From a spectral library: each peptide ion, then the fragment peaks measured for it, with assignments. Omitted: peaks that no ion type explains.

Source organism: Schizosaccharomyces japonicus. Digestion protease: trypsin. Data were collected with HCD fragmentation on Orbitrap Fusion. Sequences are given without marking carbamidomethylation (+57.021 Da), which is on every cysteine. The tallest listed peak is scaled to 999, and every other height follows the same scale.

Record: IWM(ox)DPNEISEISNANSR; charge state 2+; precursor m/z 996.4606
104.053 68 immonium M
300.171 253 b2
447.213 172 b3
449.152 134 int WM(ox)D
561.272 139 y5
562.232 331 b4
648.308 716 y6
761.386 333 y7
838.375 201 y15-NH3++
846.877 181 y15++
890.429 229 y8
939.906 218 y16++
977.463 999 y9
987.449 169 p-H2O++
1015.445 203 b8
1090.550 316 y10
1430.676 178 y13
ID confidence: very high, 99%

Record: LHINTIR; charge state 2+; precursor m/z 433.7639
110.071 95 immonium H
175.119 57 y1
223.155 98 a2
251.150 314 b2
377.222 347 y6++
389.252 42 y3
503.295 290 y4
616.378 999 y5
753.442 73 y6
ID confidence: very high, 99%